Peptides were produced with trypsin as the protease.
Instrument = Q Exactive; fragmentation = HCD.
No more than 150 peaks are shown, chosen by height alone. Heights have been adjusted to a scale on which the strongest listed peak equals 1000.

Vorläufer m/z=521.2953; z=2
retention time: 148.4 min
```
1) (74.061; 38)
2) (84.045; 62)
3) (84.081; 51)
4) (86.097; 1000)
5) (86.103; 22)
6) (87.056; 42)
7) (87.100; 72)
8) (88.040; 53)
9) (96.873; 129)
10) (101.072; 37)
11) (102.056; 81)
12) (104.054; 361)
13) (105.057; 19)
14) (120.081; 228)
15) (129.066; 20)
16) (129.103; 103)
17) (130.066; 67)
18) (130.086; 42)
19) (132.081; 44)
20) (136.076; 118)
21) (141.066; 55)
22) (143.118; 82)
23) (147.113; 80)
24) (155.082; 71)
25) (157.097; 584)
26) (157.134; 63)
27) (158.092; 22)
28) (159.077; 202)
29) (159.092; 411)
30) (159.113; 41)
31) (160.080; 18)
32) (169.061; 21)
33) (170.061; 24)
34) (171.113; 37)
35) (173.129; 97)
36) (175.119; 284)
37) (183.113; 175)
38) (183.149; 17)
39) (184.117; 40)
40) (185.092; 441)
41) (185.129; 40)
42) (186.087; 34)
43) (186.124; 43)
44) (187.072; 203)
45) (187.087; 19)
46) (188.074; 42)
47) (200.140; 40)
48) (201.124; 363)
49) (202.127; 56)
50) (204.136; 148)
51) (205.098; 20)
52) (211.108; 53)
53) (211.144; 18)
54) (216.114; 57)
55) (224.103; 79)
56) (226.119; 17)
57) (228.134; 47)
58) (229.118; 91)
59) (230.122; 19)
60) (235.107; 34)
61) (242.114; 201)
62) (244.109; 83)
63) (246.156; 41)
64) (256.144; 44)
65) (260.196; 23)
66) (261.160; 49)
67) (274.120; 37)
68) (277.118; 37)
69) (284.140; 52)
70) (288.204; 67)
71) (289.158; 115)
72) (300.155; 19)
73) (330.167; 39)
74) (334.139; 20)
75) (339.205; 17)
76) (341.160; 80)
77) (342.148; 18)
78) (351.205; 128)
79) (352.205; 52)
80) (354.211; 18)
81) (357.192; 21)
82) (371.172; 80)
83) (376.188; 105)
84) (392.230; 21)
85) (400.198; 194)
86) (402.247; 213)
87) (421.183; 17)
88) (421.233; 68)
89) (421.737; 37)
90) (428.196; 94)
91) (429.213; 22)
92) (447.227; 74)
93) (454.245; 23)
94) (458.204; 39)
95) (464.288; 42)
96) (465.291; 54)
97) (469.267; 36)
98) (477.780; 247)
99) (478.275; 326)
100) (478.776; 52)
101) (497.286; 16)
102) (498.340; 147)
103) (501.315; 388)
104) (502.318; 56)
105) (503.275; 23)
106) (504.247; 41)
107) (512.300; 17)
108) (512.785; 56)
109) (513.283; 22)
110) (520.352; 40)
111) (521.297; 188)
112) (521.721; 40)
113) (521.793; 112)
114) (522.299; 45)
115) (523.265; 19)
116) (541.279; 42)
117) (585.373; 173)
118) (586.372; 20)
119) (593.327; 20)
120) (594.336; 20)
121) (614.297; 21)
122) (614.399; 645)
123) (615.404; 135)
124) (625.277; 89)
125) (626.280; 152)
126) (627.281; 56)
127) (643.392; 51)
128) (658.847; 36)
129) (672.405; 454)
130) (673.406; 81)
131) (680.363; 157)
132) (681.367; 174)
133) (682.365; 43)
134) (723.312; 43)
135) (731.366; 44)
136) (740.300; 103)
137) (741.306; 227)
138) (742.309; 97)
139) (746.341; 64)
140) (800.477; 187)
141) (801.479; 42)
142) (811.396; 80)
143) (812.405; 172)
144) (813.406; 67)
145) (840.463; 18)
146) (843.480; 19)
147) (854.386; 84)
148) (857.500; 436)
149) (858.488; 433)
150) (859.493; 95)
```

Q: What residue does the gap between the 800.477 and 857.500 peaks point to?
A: Difference 57.023, in line with glycine (G) (residue mass 57.021).

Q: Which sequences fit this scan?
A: {"SPGWLVINR": 0.99}

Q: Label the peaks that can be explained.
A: 86.097 imm. L/I; 87.056 imm. N; 87.100 imm. L/I isotope; 155.082 internal PG; 157.097 a2; 158.092 y1-NH3; 159.092 imm. W; 175.119 y1; 185.092 b2; 200.140 internal IN-CO; 216.114 internal GW-CO; 224.103 b3-H2O; 228.134 internal IN; 242.114 b3; 244.109 internal GW; 341.160 internal PGW; 357.192 internal GWL; 392.230 y6-NH3++; 400.198 a4; 402.247 y3; 428.196 b4; 454.245 internal PGWL; 469.267 y8-NH3++; 477.780 y8++; 501.315 y4; 502.318 y4 isotope; 512.785 precursor-NH3++; 513.283 a5; 521.297 precursor++; 523.265 b5-H2O; 541.279 b5; 614.399 y5; 615.404 y5 isotope; 800.477 y6; 801.479 y6 isotope; 857.500 y7
Probable co-eluting peptide: SPWSSPLLR, charge 2, m/z 521.79; its peaks: 288.204 y2; 371.172 b3; 458.204 b4; 498.340 y4; 585.373 y5; 672.405 y6; 858.488 y7